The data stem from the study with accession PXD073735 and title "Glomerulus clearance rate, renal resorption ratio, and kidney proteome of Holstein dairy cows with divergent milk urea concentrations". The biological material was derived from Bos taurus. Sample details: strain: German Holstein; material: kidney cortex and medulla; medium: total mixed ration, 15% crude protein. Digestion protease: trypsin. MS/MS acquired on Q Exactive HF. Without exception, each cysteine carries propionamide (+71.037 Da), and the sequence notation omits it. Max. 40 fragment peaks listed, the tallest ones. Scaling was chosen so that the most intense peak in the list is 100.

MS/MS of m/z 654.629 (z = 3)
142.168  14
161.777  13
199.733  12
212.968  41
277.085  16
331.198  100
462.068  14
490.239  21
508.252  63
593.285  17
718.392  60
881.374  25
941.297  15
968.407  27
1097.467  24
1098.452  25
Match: EAHGLPIM[Oxidation]ESNCFDPSK
Chance of being right: 90%
Mods: oxidation on M8
Theoretical neutral mass: 1960.8659 Da
Bonds covered: 7 of 16
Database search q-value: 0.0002
Order taken from the database: E1-L5, P6-I7, N11-C12, F13-D14, P15-K17
Interpreted peaks: 277.09 [M[Oxidation]E internal]; 331.20 [y3]; 490.24 [b5-H2O]; 508.25 [b5]; 593.29 [y5]; 718.39 [b7]; 881.37 [y7]; 968.41 [y8]; 1097.47 [y9]